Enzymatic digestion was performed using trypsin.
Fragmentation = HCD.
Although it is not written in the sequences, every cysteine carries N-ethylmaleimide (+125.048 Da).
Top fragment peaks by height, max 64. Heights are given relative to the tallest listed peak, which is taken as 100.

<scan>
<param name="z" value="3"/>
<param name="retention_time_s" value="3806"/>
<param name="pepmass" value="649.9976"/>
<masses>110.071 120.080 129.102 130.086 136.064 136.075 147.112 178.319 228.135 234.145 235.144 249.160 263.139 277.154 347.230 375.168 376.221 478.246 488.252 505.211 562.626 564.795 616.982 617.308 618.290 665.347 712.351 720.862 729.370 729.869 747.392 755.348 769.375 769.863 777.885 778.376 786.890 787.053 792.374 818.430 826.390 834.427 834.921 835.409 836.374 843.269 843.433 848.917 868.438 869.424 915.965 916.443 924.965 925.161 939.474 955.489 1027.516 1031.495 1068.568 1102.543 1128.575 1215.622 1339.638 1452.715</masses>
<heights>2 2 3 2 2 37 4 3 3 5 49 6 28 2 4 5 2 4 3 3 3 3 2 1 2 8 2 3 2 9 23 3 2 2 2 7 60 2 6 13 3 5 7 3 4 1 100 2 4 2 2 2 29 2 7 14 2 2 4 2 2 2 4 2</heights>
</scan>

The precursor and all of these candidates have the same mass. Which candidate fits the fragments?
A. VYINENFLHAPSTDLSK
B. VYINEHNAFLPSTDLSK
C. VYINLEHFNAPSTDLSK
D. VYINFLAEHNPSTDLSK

A.

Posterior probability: 99%
Ion assignments: {"147.112": "y1", "234.145": "y2", "347.230": "y3", "747.392": "y7", "818.430": "y8", "955.489": "y9", "478.246": "y9^2", "1068.568": "y10", "665.347": "y12^2", "729.869": "y13^2", "786.890": "y14^2", "843.433": "y15^2", "562.626": "y15^3", "924.965": "y16^2", "616.982": "y16^3", "263.139": "b2", "376.221": "b3", "129.102": "y1-18", "130.086": "y1-17", "729.370": "y7-18", "720.862": "y13-18^2", "777.885": "y14-18^2", "778.376": "y14-17^2", "834.427": "y15-18^2", "834.921": "y15-17^2", "915.965": "y16-18^2", "916.443": "y16-17^2", "792.374": "b14-18^2", "848.917": "b15-18^2", "235.144": "a2", "228.135": "int IN", "249.160": "int YI-28", "277.154": "int YI", "110.071": "imm(H)", "120.080": "imm(F)", "136.075": "imm(Y)"}